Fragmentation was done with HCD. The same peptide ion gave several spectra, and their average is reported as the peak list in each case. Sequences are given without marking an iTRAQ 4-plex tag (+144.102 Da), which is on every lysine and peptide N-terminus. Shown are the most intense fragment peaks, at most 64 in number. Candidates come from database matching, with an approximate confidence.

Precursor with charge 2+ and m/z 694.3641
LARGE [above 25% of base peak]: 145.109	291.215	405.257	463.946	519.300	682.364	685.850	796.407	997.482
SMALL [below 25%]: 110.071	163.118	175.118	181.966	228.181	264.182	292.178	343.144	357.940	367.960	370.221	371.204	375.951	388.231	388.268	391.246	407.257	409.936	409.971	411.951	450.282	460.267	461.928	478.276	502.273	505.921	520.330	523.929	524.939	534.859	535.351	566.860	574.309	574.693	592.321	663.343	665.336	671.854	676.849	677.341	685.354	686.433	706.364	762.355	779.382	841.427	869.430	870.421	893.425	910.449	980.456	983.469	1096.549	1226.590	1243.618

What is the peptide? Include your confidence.
FVSNNYNNK
Match confidence: 0.99
Could also be: n/a

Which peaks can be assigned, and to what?
291.22 y1 | 405.26 y2 | 519.30 y3 | 682.36 y4 | 796.41 y5 | 910.45 y6 | 997.48 y7 | 1096.55 y8 | 292.18 b1 | 391.25 b2 | 478.28 b3 | 592.32 b4 | 706.36 b5 | 869.43 b6 | 983.47 b7 | 388.23 y2-NH3 | 502.27 y3-NH3 | 665.34 y4-NH3 | 779.38 y5-NH3 | 893.43 y6-NH3 | 980.46 y7-NH3 | 460.27 b3-H2O | 574.31 b4-H2O | 264.18 a1 | 450.28 a3 | 841.43 a6 | 685.35 precursor-H2O(2+) | 685.85 precursor-NH3(2+) | 145.11 intact tag | 870.42 b6 M+1

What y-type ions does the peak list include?
y1, y2, y3, y4, y5, y6, y7 and y8.

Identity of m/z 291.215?
The ion y1 gives the peak at m/z 291.215; it corresponds to the last residue (K), charge 1+.